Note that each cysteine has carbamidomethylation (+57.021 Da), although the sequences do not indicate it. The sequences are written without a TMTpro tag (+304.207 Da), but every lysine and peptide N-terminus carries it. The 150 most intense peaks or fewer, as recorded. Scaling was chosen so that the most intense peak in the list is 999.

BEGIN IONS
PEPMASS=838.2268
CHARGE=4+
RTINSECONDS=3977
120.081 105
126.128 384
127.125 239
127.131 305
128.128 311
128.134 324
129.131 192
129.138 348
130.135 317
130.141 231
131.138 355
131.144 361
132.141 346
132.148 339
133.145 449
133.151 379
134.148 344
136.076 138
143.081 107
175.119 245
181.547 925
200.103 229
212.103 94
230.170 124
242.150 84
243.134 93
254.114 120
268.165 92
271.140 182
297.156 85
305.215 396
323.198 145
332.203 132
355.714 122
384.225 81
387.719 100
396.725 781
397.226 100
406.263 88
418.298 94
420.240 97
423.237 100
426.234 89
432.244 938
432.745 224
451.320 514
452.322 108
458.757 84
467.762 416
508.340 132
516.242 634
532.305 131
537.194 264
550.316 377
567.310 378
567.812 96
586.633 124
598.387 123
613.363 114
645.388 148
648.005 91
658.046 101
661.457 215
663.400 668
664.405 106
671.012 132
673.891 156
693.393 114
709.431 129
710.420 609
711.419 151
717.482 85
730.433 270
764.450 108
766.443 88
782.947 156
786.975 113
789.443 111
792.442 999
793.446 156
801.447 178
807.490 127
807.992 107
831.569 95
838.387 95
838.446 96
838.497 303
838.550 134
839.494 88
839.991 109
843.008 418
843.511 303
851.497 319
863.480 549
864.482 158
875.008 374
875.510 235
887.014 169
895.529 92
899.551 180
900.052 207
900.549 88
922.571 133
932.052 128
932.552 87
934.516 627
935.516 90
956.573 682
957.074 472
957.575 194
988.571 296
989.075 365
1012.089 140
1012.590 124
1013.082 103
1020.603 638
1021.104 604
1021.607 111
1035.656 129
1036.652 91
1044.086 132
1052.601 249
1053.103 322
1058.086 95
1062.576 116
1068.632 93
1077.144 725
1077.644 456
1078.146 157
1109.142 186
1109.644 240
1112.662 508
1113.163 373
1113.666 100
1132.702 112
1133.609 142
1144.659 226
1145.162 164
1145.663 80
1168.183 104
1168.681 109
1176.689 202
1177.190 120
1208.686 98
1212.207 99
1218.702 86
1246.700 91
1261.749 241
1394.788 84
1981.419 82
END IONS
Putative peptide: TGSLEAAQALQNLALM[Oxidation]RPELVIPPVLER, 99%
Mods: oxidation on M16
Precursor mass error: +0.5 ppm
Residues whose order the peaks leave open: G2-S3, N12-L13, A14-L15, P18-E19, V21-I22, P24-E27
Fragment matches:
b5: 792.442
y19-CH4SO²⁺: 1077.144
y17-CH4SO²⁺: 956.573
b4: 663.400
y18-CH4SO²⁺: 1020.603
b7: 934.516
y6: 710.420
y18-CH4SO²⁺ M+1: 1021.104
b6: 863.480
y20-CH4SO²⁺: 1112.662
y17-CH4SO²⁺ M+1: 957.074
y19-CH4SO²⁺ M+1: 1077.644
reporter ion: 133.145
y15-CH4SO²⁺: 843.008
whole tag: 305.215
reporter ion: 126.128
reporter ion: 133.151
b3: 550.316
y15²⁺: 875.008
y20-CH4SO²⁺ M+1: 1113.163
y17²⁺ M+1: 989.075
reporter ion: 131.144
reporter ion: 131.138
reporter ion: 129.138
reporter ion: 132.141
reporter ion: 134.148
reporter ion: 132.148
reporter ion: 128.134
y18²⁺ M+1: 1053.103
reporter ion: 130.135
reporter ion: 128.128
reporter ion: 127.131
y15-CH4SO²⁺ M+1: 843.511
y17²⁺: 988.571
y18²⁺: 1052.601
y1: 175.119
y11: 1261.749
y19²⁺ M+1: 1109.644
reporter ion: 127.125
y15²⁺ M+1: 875.510
reporter ion: 130.141
y20²⁺: 1144.659
y21-CH4SO²⁺: 1176.689
y17-CH4SO²⁺ M+2: 957.575
reporter ion: 129.131
y19²⁺: 1109.142
internal AAQ: 271.140
y20²⁺ M+1: 1145.162
b6 M+1: 864.482
y19-CH4SO²⁺ M+2: 1078.146
b5 M+1: 793.446
y13²⁺: 782.947
y6 M+1: 711.419
b4-H2O: 645.388
b9: 1133.609
y8: 922.571
y18-NH3²⁺: 1044.086
b3-H2O: 532.305
y12²⁺: 709.431
y9: 1035.656
y6²⁺: 355.714
y21-CH4SO²⁺ M+1: 1177.190
b8: 1062.576
y5: 613.363
y6-NH3: 693.393
y18-CH4SO²⁺ M+2: 1021.607
a5: 764.450
b4 M+1: 664.405
y20-CH4SO²⁺ M+2: 1113.666
y21²⁺: 1208.686
y9 M+1: 1036.652
b10: 1246.700
b7 M+1: 935.516
b1: 406.263
a10: 1218.702
internal AQAL: 384.225
y20²⁺ M+2: 1145.663

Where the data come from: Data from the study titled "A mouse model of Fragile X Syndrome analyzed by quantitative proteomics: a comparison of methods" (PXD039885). Sample from Mus musculus. Sample details: material: cerebellum; tmt mix: wild type and Fmr1 knockout. Digestion protease: trypsin. Instrument = Orbitrap Eclipse; fragmentation = HCD.